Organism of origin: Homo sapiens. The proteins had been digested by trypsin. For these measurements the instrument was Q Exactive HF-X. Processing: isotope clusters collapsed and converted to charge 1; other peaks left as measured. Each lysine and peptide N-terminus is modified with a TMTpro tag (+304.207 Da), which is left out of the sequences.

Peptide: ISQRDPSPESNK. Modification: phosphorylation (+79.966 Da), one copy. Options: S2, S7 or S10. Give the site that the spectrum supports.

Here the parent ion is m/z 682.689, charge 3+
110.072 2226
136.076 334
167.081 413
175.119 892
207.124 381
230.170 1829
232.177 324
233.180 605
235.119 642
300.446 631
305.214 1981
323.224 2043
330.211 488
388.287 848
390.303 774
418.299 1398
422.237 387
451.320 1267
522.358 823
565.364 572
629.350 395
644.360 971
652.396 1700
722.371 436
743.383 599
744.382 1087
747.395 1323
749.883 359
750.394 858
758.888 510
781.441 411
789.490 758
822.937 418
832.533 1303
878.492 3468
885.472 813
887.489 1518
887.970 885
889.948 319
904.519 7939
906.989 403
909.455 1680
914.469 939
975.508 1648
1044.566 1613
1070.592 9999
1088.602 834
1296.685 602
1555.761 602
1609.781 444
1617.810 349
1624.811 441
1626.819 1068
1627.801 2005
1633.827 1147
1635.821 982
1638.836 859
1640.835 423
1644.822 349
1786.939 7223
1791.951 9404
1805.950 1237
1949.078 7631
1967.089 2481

S7 bears the modification, and the peptide is ISQRDPS(+79.97)PESNK. The assignment to S7 agrees with y3 at 652.396, y4 at 781.441 and y5 at 878.492, while the assignment to S10 does not. The observation of b4 at 789.490 and b5 at 904.519 is consistent with S7 and inconsistent with S2.

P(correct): 99%
Peaks accounted for: 305.214 = tag ion, 390.303 = a1, 418.299 = b1, 451.320 = y1, 565.364 = y2, 652.396 = y3, 781.441 = y4, 789.490 = b4, 878.492 = y5, 887.489 = b5-NH3, 904.519 = b5, 1044.566 = y7-H3PO4, 1070.592 = b7-H3PO4, 1296.685 = b9-H3PO4